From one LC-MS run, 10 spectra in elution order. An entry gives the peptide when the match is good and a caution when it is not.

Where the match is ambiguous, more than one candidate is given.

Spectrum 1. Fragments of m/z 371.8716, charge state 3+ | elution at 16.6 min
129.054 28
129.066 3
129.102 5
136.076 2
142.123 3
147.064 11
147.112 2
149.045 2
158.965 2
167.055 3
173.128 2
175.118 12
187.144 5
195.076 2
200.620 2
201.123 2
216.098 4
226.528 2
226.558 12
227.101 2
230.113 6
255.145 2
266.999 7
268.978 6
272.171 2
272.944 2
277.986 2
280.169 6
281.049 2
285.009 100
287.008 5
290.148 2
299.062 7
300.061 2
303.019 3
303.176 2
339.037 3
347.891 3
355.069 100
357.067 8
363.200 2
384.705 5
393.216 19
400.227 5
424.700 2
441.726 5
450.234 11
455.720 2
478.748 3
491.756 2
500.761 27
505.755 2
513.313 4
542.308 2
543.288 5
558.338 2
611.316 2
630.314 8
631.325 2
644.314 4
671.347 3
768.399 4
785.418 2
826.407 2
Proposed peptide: ITNPELRDR
ID confidence: high
Identified fragments:
m/z 175.118: y(1)+
m/z 187.144: a(2)+
m/z 280.169: y(4)++
m/z 290.148: y(2)+
m/z 384.705: y(6)-NH3++
m/z 393.216: y(6)++
m/z 441.726: y(7)-NH3++
m/z 450.234: y(7)++
m/z 491.756: y(8)-H2O++
m/z 500.761: y(8)++
m/z 542.308: y(4)-NH3+
m/z 611.316: int PELRD
m/z 671.347: y(5)-NH3+
m/z 768.399: y(6)-NH3+
m/z 785.418: y(6)+

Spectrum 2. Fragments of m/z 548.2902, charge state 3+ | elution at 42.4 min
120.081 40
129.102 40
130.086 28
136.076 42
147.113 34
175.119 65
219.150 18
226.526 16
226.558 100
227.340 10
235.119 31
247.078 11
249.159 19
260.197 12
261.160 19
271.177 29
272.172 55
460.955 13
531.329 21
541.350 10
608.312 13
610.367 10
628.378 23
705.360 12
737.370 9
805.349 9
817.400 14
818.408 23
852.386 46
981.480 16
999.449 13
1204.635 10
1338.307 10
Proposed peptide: RLTGLSPLDGHDFSK
ID confidence: high
Identified fragments:
m/z 120.081: imm(F)
m/z 129.102: y(1)-H2O+
m/z 130.086: y(1)-NH3+
m/z 147.113: y(1)+
m/z 271.177: b(5)++
m/z 541.350: b(5)+
m/z 608.312: y(11)++
m/z 610.367: b(6)-H2O+
m/z 628.378: b(6)+
m/z 705.360: b(13)++
m/z 805.349: y(7)+

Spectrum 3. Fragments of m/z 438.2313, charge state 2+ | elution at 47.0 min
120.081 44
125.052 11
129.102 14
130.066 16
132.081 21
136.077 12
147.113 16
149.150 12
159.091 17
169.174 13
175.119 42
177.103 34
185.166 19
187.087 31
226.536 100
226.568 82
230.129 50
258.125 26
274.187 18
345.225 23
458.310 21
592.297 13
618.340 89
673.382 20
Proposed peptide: AWC[Carbamidomethyl]IAVR
ID confidence: high
Identified fragments:
m/z 159.091: imm(W)
m/z 175.119: y(1)+
m/z 230.129: a(2)+
m/z 258.125: b(2)+
m/z 274.187: y(2)+
m/z 345.225: y(3)+
m/z 458.310: y(4)+
m/z 618.340: y(5)+

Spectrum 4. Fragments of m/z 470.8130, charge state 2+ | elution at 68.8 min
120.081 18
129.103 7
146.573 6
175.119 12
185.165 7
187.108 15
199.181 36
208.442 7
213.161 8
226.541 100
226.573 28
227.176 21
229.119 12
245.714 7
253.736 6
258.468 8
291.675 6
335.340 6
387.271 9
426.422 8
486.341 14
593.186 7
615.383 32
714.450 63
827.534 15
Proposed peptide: LLVEVLVR
ID confidence: very high
Identified fragments:
m/z 175.119: y(1)+
m/z 185.165: int LV-CO
m/z 199.181: a(2)+
m/z 213.161: int LV
m/z 227.176: b(2)+
m/z 229.119: int VE
m/z 387.271: y(3)+
m/z 486.341: y(4)+
m/z 615.383: y(5)+
m/z 714.450: y(6)+
m/z 827.534: y(7)+

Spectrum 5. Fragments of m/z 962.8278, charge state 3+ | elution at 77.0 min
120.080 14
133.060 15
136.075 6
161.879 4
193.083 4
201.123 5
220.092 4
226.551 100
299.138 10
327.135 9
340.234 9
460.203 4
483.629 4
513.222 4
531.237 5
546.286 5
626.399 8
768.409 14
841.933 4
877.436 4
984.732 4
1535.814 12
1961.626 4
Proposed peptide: unidentified

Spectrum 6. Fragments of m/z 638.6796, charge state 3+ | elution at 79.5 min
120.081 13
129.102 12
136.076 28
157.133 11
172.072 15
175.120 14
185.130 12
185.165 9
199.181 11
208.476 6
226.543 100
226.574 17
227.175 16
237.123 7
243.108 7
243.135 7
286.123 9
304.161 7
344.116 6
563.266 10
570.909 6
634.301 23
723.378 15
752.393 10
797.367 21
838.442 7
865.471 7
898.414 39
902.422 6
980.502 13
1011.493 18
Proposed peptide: unidentified

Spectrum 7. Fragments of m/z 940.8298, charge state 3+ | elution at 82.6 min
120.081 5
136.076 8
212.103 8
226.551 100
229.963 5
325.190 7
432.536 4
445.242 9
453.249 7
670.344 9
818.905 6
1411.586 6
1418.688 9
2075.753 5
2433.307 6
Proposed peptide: LIEEVGLPVPNLQPTYTTNAPQPNSK
ID confidence: low
Identified fragments:
m/z 136.076: imm(Y)
m/z 445.242: y(4)+
m/z 670.344: y(6)+
m/z 1418.688: y(13)+

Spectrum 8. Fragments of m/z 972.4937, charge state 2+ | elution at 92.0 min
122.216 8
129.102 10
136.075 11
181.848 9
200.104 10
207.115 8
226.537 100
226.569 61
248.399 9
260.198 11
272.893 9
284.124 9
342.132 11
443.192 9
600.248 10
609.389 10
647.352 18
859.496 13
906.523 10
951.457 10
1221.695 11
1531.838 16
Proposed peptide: APDESDGTELNSLILEIK
ID confidence: low
Alternatives: APDESDGTELNSLLLEIK - very low
Identified fragments for the first candidate:
m/z 129.102: y(1)-H2O+
m/z 260.198: y(2)+
m/z 284.124: b(3)+
m/z 1531.838: y(14)+

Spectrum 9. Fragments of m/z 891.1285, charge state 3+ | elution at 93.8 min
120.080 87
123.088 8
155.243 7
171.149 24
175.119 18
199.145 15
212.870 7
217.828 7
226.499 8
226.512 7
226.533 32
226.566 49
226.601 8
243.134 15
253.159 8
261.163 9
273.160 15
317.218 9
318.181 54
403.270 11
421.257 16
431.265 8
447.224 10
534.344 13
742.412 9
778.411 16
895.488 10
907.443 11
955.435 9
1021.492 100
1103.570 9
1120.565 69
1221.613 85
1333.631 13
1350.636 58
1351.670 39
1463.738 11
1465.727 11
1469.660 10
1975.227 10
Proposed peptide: no peptide assigned
Seems to contain ions of: LGFLETVNEEDIFVR, 2+, precursor 890.96. Ions: y(1)+ 175.119, b(3)+ 318.181, y(3)+ 421.257, b(4)+ 431.265, y(6)+ 778.411, y(8)+ 1021.492, y(9)+ 1120.565, y(10)+ 1221.613, y(12)+ 1463.738

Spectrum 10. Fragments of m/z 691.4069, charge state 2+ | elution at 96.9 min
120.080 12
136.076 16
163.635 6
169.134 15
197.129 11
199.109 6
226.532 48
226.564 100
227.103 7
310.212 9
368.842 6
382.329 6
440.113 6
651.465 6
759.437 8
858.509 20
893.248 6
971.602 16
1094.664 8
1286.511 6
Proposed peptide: no peptide assigned

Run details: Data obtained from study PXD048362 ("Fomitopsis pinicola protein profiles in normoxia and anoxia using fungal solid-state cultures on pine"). Sample source (organism): Fomitopsis pinicola. Digestion enzyme: trypsin. Spectrometer: Orbitrap Exploris 480.